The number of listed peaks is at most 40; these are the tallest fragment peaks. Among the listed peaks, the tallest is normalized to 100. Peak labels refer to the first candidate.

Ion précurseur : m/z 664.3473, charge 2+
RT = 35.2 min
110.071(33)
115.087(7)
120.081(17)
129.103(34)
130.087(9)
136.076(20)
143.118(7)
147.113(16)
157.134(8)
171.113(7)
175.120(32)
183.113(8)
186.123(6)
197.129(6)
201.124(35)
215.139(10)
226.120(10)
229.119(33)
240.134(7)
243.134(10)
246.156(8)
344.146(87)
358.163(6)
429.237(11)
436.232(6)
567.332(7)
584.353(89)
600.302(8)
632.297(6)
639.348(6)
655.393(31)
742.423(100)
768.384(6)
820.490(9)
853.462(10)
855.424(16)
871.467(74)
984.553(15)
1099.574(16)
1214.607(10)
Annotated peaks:
mz,ion
175.120,y1 +R
246.156,y2 +A
584.353,y6
655.393,y7 +A
742.423,y8 +S
871.467,y9 +E
436.232,y9++
984.553,y10 +L
1099.574,y11 +D
1214.607,y12 +D
229.119,b2 +LD
344.146,b3 +D
567.332,y6-NH3
853.462,y9-H2O
201.124,a2
143.118,internal-AV-CO
171.113,internal-AV
215.139,internal-LE-CO
240.134,internal-APA
243.134,internal-LE
358.163,internal-DLE
Top hit: LDDLESAPAAVAR
Reliability: confident, 99%
Elemental formula: C56H94N16O21
Calculated mass: 1326.6779 Da
Precursor error: +1.6 ppm
Intensity explained: 72%
Backbone bonds with an ion: 9 of 12

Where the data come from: Cleaved with trypsin. MS/MS fragmentation: HCD.